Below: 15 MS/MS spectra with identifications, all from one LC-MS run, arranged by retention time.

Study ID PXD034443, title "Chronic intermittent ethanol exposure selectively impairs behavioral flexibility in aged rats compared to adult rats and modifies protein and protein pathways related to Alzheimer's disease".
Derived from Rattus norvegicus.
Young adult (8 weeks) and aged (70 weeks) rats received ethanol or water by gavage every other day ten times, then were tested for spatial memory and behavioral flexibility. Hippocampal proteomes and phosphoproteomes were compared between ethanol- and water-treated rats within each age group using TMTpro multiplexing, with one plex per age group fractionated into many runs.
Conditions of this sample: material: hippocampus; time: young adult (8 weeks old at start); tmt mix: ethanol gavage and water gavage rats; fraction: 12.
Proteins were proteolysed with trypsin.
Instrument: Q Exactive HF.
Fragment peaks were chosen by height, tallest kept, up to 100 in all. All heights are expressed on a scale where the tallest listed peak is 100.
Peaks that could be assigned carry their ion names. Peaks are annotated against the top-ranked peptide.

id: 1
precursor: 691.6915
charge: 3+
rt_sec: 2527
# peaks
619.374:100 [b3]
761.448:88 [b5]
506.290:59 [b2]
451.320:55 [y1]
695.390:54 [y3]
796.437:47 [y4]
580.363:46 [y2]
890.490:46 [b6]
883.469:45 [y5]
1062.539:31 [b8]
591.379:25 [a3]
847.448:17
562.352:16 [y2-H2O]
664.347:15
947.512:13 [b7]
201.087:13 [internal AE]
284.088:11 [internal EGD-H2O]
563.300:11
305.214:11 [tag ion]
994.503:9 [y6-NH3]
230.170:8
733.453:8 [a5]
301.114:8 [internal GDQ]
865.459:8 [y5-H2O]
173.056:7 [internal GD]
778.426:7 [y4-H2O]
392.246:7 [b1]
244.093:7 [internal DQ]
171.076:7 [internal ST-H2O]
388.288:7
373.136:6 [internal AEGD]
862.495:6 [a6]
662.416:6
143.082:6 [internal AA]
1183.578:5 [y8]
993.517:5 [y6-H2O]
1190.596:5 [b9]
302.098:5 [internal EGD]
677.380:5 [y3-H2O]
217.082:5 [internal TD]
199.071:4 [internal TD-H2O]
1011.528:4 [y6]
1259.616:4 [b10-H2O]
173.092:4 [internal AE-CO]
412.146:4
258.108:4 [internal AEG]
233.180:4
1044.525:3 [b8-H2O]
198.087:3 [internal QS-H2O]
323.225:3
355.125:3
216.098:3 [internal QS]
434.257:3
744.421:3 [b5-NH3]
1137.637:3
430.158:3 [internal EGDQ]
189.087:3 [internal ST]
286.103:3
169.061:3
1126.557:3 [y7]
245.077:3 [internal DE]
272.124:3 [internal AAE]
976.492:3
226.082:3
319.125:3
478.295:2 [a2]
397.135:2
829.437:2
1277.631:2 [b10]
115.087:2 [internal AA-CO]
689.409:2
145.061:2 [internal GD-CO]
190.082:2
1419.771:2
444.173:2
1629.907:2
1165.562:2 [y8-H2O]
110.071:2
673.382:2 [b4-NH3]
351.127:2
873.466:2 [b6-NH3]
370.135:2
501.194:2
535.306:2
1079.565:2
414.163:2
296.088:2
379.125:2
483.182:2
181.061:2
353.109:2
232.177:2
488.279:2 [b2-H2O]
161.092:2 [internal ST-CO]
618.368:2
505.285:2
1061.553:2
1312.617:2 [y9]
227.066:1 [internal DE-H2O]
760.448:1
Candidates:
#1 (+304.21)-SNIAAEGDQSTDEK(+304.21), 99%
Elemental formula: C73[13C]14H143N19[15N]4O34; Bond coverage: 12 of 13

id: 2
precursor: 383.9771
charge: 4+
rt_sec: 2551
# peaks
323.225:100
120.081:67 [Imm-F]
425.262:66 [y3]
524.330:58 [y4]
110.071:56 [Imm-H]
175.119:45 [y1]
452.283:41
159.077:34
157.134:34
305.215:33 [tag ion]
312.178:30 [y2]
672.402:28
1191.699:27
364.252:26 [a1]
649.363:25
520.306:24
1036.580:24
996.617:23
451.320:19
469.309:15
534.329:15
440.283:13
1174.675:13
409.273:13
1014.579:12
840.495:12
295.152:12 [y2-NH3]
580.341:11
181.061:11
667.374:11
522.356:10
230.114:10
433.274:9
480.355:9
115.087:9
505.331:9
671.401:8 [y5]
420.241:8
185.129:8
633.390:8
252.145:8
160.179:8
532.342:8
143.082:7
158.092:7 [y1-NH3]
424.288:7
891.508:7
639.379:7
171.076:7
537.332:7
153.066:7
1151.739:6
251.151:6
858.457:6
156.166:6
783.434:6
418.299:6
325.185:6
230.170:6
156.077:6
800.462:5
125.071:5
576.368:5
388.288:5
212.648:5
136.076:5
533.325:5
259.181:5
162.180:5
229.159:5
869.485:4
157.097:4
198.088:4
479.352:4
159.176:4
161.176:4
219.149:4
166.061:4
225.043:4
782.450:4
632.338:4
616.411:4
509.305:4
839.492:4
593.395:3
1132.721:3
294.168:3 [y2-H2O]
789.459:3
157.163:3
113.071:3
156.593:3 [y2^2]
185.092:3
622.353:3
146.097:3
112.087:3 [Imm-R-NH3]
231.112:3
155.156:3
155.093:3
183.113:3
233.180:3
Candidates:
#1 (+304.21)-SAALSQFVIHR, 99%
Elemental formula: C63[13C]7H114N18[15N]2O18; Bond coverage: 5 of 10

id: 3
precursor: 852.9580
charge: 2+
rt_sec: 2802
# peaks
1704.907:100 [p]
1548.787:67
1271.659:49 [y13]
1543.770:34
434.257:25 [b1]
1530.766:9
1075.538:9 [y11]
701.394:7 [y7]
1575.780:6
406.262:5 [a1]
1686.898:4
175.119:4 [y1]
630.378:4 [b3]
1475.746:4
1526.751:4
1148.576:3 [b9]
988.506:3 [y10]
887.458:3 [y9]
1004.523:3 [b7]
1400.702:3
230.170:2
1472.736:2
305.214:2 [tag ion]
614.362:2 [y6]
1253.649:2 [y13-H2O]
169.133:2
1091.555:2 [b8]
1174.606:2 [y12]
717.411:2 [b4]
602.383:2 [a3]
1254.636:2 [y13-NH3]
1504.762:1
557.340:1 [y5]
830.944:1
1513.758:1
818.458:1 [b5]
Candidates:
#1 (+304.21)-EPVSTGESGPVSVR, 99%
Elemental formula: C66[13C]7H122N18[15N]2O26; Bond coverage: 9 of 13

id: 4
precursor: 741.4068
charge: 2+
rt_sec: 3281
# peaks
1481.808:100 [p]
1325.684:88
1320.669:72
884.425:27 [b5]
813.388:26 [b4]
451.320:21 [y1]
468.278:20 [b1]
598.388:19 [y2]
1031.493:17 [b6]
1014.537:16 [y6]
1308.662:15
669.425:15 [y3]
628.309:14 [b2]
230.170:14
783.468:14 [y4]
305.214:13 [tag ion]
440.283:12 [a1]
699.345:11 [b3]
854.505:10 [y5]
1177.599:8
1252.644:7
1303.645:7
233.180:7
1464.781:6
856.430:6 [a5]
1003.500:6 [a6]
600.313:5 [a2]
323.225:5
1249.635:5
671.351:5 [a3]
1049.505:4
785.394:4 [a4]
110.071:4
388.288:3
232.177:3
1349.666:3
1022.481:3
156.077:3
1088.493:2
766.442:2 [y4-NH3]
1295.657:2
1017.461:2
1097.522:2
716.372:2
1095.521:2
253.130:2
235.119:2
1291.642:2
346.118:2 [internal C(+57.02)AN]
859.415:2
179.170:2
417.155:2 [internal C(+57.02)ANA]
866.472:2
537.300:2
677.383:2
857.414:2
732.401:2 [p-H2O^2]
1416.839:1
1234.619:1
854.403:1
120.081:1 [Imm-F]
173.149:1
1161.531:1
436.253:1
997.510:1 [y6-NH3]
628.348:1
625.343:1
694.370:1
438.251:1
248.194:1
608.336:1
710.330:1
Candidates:
#1 (+304.21)-YC(+57.02)ANAFK(+304.21), 99%
Elemental formula: C55[13C]14H106N12[15N]4O17S; Bond coverage: 6 of 6

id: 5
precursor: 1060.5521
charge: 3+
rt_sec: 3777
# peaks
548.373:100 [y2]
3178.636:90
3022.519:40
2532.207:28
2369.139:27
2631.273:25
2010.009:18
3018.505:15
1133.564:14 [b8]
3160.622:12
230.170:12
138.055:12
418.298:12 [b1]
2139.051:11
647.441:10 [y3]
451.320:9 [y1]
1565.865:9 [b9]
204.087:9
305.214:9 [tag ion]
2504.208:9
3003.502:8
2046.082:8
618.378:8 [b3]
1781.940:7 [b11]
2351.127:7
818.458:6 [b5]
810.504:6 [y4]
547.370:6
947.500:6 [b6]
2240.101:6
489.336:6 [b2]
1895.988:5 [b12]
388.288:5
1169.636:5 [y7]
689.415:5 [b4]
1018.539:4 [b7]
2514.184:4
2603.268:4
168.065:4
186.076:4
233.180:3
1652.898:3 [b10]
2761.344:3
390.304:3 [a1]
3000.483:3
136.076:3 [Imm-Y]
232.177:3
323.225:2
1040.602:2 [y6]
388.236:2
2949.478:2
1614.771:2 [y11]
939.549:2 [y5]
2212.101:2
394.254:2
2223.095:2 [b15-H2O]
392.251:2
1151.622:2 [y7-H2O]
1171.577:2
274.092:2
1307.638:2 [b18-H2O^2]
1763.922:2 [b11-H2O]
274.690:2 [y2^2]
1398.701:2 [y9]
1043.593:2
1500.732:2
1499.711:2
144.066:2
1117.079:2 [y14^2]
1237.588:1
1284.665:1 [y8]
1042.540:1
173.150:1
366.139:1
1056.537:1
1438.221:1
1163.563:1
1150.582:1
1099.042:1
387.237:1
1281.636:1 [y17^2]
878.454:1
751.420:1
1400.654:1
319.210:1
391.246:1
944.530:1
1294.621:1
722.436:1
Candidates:
#1 (+304.21)-LAEAEEADK(+304.21)SENDETEYVPK(+304.21), 99%
Elemental formula: C119[13C]21H222N26[15N]6O50; Bond coverage: 19 of 19

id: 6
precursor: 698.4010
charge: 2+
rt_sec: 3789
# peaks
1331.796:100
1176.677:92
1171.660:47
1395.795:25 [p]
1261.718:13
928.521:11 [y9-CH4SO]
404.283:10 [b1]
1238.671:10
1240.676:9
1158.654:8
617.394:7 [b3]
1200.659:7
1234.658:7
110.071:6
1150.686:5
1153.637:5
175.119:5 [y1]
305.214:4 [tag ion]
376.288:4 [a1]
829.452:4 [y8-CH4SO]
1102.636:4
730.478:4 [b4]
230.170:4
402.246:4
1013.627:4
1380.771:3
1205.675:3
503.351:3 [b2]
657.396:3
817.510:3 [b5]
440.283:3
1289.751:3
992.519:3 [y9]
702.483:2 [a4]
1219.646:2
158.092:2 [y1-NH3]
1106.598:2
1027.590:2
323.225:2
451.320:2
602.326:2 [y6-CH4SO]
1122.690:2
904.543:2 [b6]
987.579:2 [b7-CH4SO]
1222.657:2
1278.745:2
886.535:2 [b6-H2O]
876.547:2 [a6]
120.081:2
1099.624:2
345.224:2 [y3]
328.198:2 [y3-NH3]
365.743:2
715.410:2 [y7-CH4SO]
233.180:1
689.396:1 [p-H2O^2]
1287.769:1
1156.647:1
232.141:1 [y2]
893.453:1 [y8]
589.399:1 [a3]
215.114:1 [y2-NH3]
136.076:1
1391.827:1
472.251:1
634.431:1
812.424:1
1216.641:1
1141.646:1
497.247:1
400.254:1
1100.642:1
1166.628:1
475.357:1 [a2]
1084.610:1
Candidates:
#1 (+304.21)-VVNISSM(+15.99)LGR, 90%
Elemental formula: C53[13C]7H107N15[15N]2O18S; Bond coverage: 9 of 9

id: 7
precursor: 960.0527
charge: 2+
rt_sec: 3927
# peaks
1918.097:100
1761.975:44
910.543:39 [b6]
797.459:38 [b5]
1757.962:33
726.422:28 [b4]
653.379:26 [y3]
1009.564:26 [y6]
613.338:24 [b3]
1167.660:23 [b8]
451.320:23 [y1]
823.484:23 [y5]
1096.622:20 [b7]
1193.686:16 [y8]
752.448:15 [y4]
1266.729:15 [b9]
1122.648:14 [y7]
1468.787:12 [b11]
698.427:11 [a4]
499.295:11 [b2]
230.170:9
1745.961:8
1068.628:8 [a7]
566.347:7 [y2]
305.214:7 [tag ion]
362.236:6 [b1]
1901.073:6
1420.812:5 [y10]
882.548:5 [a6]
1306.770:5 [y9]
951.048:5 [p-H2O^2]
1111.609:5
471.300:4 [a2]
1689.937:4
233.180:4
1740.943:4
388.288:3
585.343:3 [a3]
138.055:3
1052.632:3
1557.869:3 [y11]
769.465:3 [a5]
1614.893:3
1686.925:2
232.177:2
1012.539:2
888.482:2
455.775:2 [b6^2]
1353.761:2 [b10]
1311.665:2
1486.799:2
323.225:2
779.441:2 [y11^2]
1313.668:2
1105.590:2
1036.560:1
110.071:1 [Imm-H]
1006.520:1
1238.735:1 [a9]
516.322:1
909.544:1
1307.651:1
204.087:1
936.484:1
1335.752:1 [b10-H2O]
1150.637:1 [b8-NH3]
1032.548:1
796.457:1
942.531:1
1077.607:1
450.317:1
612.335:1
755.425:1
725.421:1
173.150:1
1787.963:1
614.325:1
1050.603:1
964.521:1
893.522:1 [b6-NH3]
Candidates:
#1 (+304.21)-GHNIALWAVSDK(+304.21), 99%
Elemental formula: C75[13C]14H141N19[15N]4O23; Bond coverage: 11 of 11

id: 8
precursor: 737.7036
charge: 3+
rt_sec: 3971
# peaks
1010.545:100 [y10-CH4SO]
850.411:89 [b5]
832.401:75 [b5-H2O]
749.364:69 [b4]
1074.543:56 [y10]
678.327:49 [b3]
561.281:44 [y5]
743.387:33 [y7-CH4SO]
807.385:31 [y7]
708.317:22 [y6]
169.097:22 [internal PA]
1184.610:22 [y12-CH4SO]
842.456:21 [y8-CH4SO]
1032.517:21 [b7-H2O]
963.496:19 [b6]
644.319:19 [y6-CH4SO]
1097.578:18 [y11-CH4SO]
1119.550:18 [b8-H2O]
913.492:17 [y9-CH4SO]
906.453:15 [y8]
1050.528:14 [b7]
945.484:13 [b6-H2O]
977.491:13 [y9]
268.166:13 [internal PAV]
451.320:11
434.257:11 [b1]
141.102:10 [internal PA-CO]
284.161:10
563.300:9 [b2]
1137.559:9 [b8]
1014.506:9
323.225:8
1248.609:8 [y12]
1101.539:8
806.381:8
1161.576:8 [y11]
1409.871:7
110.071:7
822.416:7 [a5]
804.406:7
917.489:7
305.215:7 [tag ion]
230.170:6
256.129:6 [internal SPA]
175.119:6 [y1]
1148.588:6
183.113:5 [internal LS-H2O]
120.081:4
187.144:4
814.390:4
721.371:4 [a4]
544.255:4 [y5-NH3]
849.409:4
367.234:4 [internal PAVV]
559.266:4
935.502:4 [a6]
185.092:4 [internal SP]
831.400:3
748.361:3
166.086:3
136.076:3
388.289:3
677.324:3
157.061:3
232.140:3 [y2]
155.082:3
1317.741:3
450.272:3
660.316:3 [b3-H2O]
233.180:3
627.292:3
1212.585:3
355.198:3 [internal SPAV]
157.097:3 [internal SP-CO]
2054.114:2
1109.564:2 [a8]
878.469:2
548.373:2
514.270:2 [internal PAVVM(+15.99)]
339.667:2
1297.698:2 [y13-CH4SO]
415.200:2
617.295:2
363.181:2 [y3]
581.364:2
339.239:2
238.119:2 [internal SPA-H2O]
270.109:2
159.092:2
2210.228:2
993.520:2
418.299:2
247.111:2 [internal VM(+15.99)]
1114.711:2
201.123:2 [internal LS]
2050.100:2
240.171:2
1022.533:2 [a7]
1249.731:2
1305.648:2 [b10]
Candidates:
#1 (+304.21)-EEDATLSSPAVVM(+15.99)PTMGR, 99%
Elemental formula: C86[13C]7H156N22[15N]2O33S2; Bond coverage: 16 of 17

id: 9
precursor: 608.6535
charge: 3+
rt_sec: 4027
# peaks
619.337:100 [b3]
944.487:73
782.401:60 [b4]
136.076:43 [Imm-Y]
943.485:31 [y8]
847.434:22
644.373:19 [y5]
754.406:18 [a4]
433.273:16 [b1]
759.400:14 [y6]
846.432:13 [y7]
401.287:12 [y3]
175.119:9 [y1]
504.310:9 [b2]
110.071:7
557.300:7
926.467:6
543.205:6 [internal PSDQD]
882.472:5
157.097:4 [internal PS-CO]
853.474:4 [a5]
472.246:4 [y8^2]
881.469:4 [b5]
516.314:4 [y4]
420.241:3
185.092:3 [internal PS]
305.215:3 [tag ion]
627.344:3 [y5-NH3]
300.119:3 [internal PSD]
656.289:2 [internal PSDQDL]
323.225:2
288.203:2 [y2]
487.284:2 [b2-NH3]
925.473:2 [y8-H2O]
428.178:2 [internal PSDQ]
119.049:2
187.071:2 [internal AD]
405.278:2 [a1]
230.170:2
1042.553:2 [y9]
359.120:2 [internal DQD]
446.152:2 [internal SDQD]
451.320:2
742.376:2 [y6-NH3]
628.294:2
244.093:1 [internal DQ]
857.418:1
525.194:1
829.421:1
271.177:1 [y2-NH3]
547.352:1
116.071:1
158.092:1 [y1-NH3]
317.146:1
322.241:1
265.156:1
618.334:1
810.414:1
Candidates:
#1 (+304.21)-QADYVPSDQDLLR, 99%
Elemental formula: C73[13C]7H127N19[15N]2O27; Bond coverage: 12 of 12

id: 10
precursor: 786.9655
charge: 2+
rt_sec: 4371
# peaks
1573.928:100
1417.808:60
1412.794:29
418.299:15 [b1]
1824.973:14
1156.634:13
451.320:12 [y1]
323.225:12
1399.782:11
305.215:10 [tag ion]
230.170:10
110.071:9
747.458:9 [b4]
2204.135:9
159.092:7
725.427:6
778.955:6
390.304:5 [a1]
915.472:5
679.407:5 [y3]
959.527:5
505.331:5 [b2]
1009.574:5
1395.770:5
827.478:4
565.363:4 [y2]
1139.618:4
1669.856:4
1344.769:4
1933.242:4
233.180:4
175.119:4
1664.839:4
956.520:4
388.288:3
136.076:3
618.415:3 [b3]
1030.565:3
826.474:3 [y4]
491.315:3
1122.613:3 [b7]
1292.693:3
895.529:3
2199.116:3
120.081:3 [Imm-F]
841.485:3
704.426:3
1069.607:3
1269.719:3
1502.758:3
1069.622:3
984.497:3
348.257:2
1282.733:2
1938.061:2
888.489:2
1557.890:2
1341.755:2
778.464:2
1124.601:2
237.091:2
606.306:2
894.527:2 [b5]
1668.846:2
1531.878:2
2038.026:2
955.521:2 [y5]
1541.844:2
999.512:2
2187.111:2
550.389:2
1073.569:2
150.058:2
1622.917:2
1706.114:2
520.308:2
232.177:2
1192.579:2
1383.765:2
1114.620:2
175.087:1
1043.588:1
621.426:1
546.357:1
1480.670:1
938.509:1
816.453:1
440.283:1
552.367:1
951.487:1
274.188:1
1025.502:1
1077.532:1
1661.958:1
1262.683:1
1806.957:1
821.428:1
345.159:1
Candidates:
#1 (+304.21)-ISLEFNNK(+304.21), 90%
Elemental formula: C59[13C]14H119N13[15N]4O20; Bond coverage: 7 of 7

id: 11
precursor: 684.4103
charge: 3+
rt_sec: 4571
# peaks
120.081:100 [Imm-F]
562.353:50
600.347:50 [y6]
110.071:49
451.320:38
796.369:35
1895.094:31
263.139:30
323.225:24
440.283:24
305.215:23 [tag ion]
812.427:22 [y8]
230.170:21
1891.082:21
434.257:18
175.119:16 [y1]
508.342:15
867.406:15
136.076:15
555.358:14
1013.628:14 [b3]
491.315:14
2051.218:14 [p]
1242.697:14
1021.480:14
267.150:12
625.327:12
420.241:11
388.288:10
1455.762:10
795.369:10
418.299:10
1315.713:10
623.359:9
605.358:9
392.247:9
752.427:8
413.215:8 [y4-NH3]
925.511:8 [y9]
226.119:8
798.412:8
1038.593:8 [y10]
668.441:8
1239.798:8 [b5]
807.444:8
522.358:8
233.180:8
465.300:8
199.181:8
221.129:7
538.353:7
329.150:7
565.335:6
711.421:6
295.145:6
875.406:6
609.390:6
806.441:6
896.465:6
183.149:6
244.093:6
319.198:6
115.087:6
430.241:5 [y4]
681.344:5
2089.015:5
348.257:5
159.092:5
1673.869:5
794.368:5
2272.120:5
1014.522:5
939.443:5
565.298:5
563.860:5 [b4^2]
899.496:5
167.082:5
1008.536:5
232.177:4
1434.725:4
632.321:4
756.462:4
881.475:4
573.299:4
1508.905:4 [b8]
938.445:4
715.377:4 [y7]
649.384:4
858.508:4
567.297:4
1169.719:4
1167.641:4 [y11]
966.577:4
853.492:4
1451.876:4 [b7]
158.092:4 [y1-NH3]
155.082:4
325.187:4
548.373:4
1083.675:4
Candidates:
#1 (+304.21)-K(+304.21)FEILPDGLPSAR, 99%
Elemental formula: C82[13C]14H157N19[15N]4O25; Bond coverage: 9 of 12

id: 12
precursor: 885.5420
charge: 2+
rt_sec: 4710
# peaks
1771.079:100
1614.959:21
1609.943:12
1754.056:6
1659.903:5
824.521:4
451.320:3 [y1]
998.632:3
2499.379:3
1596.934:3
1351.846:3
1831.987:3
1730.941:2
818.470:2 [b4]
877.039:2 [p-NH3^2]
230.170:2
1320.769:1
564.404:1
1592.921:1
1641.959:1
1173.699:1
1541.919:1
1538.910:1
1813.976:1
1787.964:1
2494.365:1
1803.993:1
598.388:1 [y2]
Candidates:
#1 (+304.21)-DRLEGLLAFK(+304.21), 90%
Elemental formula: C69[13C]14H138N16[15N]4O21; Bond coverage: 3 of 9

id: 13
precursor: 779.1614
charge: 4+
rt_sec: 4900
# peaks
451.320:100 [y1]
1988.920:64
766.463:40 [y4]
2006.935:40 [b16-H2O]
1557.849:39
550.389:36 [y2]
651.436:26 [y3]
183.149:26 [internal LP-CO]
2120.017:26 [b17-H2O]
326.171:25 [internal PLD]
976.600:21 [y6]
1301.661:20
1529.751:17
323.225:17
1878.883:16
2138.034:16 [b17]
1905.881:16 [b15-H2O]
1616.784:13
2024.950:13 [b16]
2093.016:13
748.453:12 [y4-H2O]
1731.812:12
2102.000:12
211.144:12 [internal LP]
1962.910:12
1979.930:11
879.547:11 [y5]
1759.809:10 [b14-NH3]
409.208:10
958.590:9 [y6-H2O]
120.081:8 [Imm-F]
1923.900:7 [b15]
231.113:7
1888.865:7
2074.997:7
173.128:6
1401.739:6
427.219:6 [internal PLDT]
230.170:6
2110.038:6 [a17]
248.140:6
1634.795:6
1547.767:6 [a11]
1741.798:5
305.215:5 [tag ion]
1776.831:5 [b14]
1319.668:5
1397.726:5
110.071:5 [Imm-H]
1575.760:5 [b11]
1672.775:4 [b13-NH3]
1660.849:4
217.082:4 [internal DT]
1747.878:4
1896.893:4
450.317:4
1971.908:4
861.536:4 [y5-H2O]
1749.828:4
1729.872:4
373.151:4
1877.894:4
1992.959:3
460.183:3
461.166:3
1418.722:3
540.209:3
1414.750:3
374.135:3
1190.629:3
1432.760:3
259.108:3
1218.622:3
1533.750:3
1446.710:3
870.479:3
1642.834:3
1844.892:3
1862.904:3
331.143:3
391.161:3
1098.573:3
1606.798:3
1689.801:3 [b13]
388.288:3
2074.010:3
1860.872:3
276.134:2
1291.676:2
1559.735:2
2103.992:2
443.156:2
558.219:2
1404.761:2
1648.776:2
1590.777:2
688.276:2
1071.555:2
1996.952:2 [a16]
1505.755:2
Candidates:
#1 (+304.21)-QFDSPMPSPFHGGSFTLPLDTVK(+304.21), 99%
Elemental formula: C131[13C]14H219N29[15N]4O40S; Bond coverage: 11 of 22

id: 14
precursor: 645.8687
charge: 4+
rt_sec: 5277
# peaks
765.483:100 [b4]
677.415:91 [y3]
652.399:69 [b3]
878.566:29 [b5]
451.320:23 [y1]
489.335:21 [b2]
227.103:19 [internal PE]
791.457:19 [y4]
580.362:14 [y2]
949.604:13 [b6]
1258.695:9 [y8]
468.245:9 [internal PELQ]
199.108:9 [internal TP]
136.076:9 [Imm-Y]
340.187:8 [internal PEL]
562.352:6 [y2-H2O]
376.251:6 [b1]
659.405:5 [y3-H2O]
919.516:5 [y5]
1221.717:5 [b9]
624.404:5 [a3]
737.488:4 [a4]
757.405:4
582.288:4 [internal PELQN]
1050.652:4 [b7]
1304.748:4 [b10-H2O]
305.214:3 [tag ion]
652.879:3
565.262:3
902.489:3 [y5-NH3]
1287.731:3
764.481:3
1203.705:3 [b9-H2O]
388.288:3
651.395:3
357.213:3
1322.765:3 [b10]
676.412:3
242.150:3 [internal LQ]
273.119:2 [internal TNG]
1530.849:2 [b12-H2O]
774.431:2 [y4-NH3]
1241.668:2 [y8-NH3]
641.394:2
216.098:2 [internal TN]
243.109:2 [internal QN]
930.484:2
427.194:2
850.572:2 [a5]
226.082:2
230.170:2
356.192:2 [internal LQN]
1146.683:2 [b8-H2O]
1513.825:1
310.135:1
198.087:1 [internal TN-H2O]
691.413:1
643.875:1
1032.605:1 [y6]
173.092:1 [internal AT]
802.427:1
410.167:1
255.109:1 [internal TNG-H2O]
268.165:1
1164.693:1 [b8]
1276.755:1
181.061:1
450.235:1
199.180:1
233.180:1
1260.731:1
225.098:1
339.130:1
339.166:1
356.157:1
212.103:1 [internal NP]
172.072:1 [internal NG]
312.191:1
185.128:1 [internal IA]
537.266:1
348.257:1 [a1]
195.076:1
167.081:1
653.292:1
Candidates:
#1 (+304.21)-ALYLIATNGTPELQNPEK(+304.21), 99%
Elemental formula: C104[13C]14H192N24[15N]4O35; Bond coverage: 16 of 17

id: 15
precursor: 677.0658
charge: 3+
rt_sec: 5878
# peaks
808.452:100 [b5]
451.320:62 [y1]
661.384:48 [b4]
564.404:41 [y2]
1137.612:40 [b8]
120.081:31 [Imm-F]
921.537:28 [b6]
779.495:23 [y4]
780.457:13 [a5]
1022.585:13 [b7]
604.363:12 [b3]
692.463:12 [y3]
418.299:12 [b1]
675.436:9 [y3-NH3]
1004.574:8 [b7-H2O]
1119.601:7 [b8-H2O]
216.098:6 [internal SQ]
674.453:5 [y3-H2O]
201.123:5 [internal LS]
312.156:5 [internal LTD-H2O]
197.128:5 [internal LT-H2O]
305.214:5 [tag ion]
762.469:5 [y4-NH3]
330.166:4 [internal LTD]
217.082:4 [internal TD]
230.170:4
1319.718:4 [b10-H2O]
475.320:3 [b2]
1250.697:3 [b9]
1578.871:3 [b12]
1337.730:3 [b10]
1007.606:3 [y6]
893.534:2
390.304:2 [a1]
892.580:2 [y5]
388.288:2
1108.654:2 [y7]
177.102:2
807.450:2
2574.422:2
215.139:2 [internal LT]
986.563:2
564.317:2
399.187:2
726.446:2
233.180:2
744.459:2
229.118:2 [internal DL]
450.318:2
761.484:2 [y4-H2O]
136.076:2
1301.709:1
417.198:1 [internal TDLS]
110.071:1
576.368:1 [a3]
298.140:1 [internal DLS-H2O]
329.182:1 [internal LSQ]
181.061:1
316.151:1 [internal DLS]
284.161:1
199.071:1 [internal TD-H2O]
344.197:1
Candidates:
#1 (+304.21)-IGEGFLTDLSQLK(+304.21), 99%
Elemental formula: C80[13C]14H155N17[15N]4O27; Bond coverage: 12 of 12